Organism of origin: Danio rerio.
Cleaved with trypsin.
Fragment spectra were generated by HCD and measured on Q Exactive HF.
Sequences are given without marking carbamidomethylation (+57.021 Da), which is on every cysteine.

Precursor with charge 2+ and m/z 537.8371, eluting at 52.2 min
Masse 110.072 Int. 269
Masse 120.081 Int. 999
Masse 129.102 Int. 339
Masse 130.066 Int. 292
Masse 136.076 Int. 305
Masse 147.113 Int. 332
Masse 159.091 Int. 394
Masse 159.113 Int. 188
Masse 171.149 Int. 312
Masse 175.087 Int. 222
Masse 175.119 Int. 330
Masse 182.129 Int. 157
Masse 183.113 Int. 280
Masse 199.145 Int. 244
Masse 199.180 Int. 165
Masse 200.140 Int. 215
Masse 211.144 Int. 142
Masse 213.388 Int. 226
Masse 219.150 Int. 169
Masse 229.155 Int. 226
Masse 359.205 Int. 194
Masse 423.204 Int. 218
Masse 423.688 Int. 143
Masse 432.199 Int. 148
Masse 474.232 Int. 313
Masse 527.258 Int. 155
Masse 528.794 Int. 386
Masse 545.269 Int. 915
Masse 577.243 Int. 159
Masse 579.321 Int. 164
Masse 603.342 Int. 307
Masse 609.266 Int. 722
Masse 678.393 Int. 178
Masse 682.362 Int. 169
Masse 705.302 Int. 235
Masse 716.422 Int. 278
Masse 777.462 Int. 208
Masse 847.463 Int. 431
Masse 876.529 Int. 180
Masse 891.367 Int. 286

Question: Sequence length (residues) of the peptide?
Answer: Residues: 9.

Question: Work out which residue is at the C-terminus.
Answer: Arginine (R)

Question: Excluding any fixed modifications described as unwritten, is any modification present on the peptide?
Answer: No, none to report.

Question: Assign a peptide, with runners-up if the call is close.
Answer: VVVVVIQYR (prob. 0.99)

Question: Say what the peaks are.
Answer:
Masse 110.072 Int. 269 ?
Masse 120.081 Int. 999 ?
Masse 129.102 Int. 339 ?
Masse 130.066 Int. 292 ?
Masse 136.076 Int. 305 imm(Y)
Masse 147.113 Int. 332 ?
Masse 159.091 Int. 394 ?
Masse 159.113 Int. 188 ?
Masse 171.149 Int. 312 a(2)
Masse 175.087 Int. 222 ?
Masse 175.119 Int. 330 y(1)
Masse 182.129 Int. 157 ?
Masse 183.113 Int. 280 ?
Masse 199.145 Int. 244 b(2)
Masse 199.180 Int. 165 ?
Masse 200.140 Int. 215 ?
Masse 211.144 Int. 142 ?
Masse 213.388 Int. 226 ?
Masse 219.150 Int. 169 ?
Masse 229.155 Int. 226 ?
Masse 359.205 Int. 194 ?
Masse 423.204 Int. 218 ?
Masse 423.688 Int. 143 ?
Masse 432.199 Int. 148 ?
Masse 474.232 Int. 313 ?
Masse 527.258 Int. 155 ?
Masse 528.794 Int. 386 ?
Masse 545.269 Int. 915 ?
Masse 577.243 Int. 159 ?
Masse 579.321 Int. 164 y(4)
Masse 603.342 Int. 307 ?
Masse 609.266 Int. 722 ?
Masse 678.393 Int. 178 y(5)
Masse 682.362 Int. 169 ?
Masse 705.302 Int. 235 ?
Masse 716.422 Int. 278 ?
Masse 777.462 Int. 208 y(6)
Masse 847.463 Int. 431 ?
Masse 876.529 Int. 180 y(7)
Masse 891.367 Int. 286 ?

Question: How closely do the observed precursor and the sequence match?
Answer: m/z (calc) = 537.8371; error = -0.1 ppm.